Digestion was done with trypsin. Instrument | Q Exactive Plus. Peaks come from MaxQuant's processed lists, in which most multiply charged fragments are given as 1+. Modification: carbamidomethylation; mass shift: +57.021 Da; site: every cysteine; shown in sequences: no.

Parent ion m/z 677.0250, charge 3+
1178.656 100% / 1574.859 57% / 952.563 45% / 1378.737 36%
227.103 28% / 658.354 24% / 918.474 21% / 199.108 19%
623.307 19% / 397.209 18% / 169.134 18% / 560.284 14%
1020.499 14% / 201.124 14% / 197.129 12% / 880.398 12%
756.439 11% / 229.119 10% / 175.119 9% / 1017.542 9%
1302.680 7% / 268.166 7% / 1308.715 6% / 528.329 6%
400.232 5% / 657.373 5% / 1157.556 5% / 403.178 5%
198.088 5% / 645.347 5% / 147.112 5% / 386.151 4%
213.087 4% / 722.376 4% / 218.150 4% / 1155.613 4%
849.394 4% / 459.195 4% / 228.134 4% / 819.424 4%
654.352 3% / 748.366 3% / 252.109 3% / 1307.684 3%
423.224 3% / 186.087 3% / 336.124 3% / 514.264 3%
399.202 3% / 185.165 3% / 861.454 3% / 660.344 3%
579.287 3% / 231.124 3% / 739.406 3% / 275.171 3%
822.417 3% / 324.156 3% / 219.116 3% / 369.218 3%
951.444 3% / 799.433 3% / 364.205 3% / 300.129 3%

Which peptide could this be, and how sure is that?
VEPEPVAEPEPVVEKPQR (prob. 99%)

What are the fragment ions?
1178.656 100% y10 / 1574.859 57% y14 / 952.563 45% y8 / 1378.737 36% y12
227.103 28% internal EP / 658.354 24% unassigned / 918.474 21% unassigned / 199.108 19% internal EP-CO
623.307 19% internal PEPVAE / 397.209 18% internal EPVA / 169.134 18% internal PV-CO / 560.284 14% unassigned
1020.499 14% unassigned / 201.124 14% a2 / 197.129 12% internal PV / 880.398 12% unassigned
756.439 11% y6 / 229.119 10% b2 / 175.119 9% y1 / 1017.542 9% unassigned
1302.680 7% unassigned / 268.166 7% internal PVA / 1308.715 6% unassigned / 528.329 6% y4
400.232 5% y3 / 657.373 5% y5 / 1157.556 5% unassigned / 403.178 5% unassigned
198.088 5% unassigned / 645.347 5% y11-H2O++ / 147.112 5% unassigned / 386.151 4% unassigned
213.087 4% unassigned / 722.376 4% b7 / 218.150 4% unassigned / 1155.613 4% unassigned
849.394 4% unassigned / 459.195 4% unassigned / 228.134 4% unassigned / 819.424 4% unassigned
654.352 3% y11++ / 748.366 3% unassigned / 252.109 3% unassigned / 1307.684 3% y11
423.224 3% internal PEPV / 186.087 3% unassigned / 336.124 3% unassigned / 514.264 3% unassigned
399.202 3% unassigned / 185.165 3% unassigned / 861.454 3% unassigned / 660.344 3% unassigned
579.287 3% unassigned / 231.124 3% unassigned / 739.406 3% y13++ / 275.171 3% unassigned
822.417 3% unassigned / 324.156 3% internal PEP / 219.116 3% unassigned / 369.218 3% unassigned
951.444 3% unassigned / 799.433 3% unassigned / 364.205 3% unassigned / 300.129 3% unassigned